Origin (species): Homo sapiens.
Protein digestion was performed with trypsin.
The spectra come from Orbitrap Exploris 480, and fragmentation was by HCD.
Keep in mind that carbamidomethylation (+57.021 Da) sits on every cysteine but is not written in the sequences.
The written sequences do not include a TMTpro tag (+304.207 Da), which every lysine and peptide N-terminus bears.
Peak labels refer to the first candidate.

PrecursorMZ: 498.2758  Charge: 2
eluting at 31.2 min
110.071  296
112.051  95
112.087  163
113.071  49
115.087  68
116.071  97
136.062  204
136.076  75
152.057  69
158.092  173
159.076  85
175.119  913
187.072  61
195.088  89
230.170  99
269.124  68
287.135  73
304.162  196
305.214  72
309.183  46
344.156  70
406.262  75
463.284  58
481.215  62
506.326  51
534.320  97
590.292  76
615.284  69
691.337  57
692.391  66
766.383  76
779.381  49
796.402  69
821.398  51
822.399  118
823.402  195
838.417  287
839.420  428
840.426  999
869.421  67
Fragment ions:
175.119,y1
304.162,y2
590.292,y6
406.262,b1
463.284,b2
534.320,b3
692.391,b5
158.092,y1-NH3
287.135,y2-NH3
344.156,y3-NH3
506.326,a3
112.087,imm R-NH3
305.214,intact tag
Suggested sequence: TGATGER (confidence 0.98)
Modified residues: only the fixed ones
Chemical formula: C34[13C]7H71N11[15N]2O15
Error: +0.2 ppm
Share of listed intensity explained: 35%
Backbone bonds with an ion: 5 of 6
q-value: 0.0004
Stretches of unproven order: T4-G5